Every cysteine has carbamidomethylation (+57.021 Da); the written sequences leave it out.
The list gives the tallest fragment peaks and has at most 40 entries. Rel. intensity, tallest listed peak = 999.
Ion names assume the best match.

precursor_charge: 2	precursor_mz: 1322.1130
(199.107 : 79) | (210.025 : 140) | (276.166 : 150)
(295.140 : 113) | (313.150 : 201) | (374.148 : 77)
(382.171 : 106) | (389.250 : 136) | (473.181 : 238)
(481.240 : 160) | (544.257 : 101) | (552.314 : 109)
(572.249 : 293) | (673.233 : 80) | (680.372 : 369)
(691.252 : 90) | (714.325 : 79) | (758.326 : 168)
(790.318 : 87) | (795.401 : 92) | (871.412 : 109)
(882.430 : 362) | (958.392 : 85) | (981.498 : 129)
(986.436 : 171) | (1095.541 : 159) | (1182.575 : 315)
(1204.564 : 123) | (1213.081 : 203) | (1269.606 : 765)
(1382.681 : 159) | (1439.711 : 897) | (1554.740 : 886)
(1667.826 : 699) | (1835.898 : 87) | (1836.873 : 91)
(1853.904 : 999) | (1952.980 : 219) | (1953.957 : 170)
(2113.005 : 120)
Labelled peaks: PT internal 199.107, y2 276.166, PTN-18 internal 295.140, PTN internal 313.150, NCV internal 374.148, y3 389.250, PTNC internal 473.181, y4 552.314, PTNCV internal 572.249, y5 680.372, b6 691.252, PTNCVW internal 758.326, b7 790.318, y6 795.401, y7 882.430, b8-18 958.392, y8 981.498, y9 1095.541, y10 1182.575, y21-17(2+) 1204.564, y21(2+) 1213.081, y11 1269.606, y12 1382.681, y13 1439.711, y14 1554.740, y15 1667.826, y16-18 1835.898, y16-17 1836.873, y16 1853.904, y17 1952.980, y17 isotope 1953.957, y18 2113.005
Best match: SMPTNCVWLDGLSSNVSDQYLTR (confidence 0.99)
PTMs: only the fixed ones; Calculated mass: 2642.2105 Da; Precursor error: +0.4 ppm; Source protein: Msx2-interacting protein (Spen, Q62504); Neutral mass: 2642.211 Da

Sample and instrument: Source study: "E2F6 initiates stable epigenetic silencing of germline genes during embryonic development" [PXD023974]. The biological material was derived from Mus musculus. Experimental condition: strain: E14TG2a embryonic stem cells; material: nuclear extract; genotype: 3xHA-E2F6 expressing; treatment: anti-HA immunoprecipitation. MS used: Q Exactive Plus.